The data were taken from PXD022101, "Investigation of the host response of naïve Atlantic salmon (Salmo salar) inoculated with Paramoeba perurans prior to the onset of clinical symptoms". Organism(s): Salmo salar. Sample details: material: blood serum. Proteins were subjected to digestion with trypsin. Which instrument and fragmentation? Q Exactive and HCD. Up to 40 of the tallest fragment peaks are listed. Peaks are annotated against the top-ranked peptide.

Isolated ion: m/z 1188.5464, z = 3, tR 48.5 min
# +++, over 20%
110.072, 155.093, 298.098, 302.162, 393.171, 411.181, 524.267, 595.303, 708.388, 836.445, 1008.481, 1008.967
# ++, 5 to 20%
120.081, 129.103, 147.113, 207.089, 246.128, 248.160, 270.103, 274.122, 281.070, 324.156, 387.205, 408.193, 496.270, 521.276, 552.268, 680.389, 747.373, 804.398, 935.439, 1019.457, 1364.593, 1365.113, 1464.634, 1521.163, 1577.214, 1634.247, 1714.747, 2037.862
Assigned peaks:
mz,ion
110.072,Imm-H
298.098,b2
411.181,b3
595.303,b5
708.388,b6
836.445,b7
393.171,b3-H2O
524.267,b4
804.398,y7
1364.593,y24(2+)
1019.457,y18(2+)
935.439,y8
246.128,int(C(cam)I-CO)
408.193,y3
387.205,int(C(cam)IL)
120.081,Imm-F
274.122,int(C(cam)I)
521.276,y4
270.103,a2
1577.214,y28(2+)
248.160,y2
147.113,y1
324.156,int(PPE)
496.270,a4
129.103,y1-H2O
680.389,a6
747.373,y6
1714.747,y15
Proposed peptide: HC(cam)ILAIQPDTEFTPPELDASSFHMGPELC(cam)TK, carrying a sodium ion in place of a proton (+21.982 Da) at an undetermined site [probable]
Neutral mass: 3562.617 Da